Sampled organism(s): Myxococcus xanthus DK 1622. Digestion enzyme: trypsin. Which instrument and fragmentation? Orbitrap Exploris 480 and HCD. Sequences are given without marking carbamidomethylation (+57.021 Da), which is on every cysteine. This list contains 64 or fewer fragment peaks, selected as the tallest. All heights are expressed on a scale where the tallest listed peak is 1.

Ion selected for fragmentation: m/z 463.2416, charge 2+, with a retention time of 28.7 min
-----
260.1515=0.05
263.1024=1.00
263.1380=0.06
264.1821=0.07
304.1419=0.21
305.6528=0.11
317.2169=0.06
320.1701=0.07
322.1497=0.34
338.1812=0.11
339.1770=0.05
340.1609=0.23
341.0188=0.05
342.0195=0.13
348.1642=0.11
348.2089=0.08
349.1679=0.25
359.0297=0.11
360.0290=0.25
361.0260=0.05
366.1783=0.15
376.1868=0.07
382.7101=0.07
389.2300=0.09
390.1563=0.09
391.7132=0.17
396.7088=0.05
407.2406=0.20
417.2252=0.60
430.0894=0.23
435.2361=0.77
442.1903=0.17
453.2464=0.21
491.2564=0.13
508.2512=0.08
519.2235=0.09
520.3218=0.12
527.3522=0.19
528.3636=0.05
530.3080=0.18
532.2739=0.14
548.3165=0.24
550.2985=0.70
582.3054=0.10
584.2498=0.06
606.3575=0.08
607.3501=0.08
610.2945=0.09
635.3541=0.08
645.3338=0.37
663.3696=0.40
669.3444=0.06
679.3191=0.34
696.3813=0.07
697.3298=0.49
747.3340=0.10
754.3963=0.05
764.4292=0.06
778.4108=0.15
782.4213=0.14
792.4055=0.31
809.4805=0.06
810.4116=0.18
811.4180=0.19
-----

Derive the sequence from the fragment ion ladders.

The precursor has m/z 463.2416 and charge 2+, which gives a neutral mass of 924.469 Da.

For the y series, read from the C-terminus and start from water plus a proton (19.018):
y? 453.2464: +434.2286 = an unresolved gap
y? 550.2985: +97.0521 = P
y? 778.4108: +228.1123 = possibly D + L/I, or E + V, or M + P (order not shown)
Spacing between the final y ion and MH+: 147.07 = F

In the b series, reading runs from the N-terminus and begins at a proton (1.007):
b2 263.1024: +262.0951 = possibly D + F, or M + M (order not shown)
b3 376.1868: +113.0844 = L/I
b5 610.2945: +234.1077 = possibly A + Y, or F + S, or H + P (order not shown)
b6 697.3298: +87.0353 = S
b7 810.4116: +113.0818 = L/I
Mass difference, last b ion to MH+ minus H2O: 97.05 = P

Between the cleavages of b 263.1024 and y 778.4108, by the precursor mass: 115.03 = D
Between the cleavages of b 610.2945 and y 453.2464, by the precursor mass: 137.06 = H

Assigned peptide FDIPHSLP, theoretical mass 924.471 Da. The steps do not tell L from I, so the letters chosen there are not shown by the ladders.

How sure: very high
Assignments: {"263.1024": "b2", "304.1419": "internal PHS-H2O", "305.6528": "b5++", "320.1701": "internal HSL-H2O", "322.1497": "internal PHS", "338.1812": "internal HSL", "340.1609": "b6-H2O++", "349.1679": "b6++", "376.1868": "b3", "396.7088": "b7-H2O++", "435.2361": "y4-H2O", "453.2464": "y4", "550.2985": "y5", "582.3054": "a5", "610.2945": "b5", "679.3191": "b6-H2O", "697.3298": "b6", "778.4108": "y7", "782.4213": "a7", "792.4055": "b7-H2O", "810.4116": "b7"}